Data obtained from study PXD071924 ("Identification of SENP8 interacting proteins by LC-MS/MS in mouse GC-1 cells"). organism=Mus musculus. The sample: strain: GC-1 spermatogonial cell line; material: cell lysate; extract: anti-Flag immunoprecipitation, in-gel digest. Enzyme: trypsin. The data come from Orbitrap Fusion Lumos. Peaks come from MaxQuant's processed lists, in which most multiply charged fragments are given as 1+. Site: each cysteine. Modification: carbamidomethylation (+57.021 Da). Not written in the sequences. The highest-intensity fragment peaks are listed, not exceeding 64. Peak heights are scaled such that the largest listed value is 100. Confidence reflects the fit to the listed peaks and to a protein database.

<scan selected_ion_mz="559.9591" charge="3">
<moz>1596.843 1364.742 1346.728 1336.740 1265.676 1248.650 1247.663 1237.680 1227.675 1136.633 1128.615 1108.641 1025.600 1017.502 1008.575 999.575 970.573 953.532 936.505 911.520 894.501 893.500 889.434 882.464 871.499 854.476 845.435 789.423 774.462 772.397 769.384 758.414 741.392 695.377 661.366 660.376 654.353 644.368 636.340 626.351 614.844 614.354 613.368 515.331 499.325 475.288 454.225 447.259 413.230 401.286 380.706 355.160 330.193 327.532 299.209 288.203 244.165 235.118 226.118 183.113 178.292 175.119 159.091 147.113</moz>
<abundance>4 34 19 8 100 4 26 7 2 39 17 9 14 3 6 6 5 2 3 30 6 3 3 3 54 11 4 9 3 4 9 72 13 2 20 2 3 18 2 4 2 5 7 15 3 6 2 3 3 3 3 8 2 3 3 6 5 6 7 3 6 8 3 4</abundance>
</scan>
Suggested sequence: KGISLNM[+15.9949]EQWSQLK (high, 90%)
Molecular formula: C73H120N20O23S
Calculated monoisotopic mass: 1676.8556 Da
Intensity explained: 10%
Bond coverage: 8 of 13
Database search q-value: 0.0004
Protein match: Activated RNA polymerase II transcriptional coactivator p15 (Sub1, P11031)
Taxon: Mus musculus
Residues whose order the peaks leave open: K1-I3, S4-L5, S11-L13
Fragment annotation:
ion	m/z
y1+	147.113
imm W	159.091
b3+	299.209
b7++	380.706
y4+	475.288
b5+	499.325
b6+	613.368
y5+	661.366
y6-NH3+	772.397
y6+	789.423
b8+	889.434
b9+	1017.502